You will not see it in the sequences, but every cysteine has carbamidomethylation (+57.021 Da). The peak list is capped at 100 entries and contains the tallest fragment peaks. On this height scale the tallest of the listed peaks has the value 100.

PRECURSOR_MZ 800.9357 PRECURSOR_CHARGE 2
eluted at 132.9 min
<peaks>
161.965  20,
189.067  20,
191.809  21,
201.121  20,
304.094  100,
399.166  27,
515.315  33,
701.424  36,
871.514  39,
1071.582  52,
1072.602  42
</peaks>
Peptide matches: {"GMDILAEAVSVTLGPK": "very likely, 90%"}
Precursor error: +1.7 ppm
Share of listed intensity explained: 80%
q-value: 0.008
Precursor neutral mass: 1599.857 Da
Residues the ladder does not order: G1-M2, A6-E7, A8-V9, S10-V11, T12-K16
Peak annotations: 304.094 b3 | 1071.582 y11 | 871.514 y9 | 701.424 y7 | 515.315 y5 | 399.166 b4-H2O | 189.067 b2 | 201.121 int VT

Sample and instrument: The sample was digested using trypsin. MS/MS acquired on Q Exactive.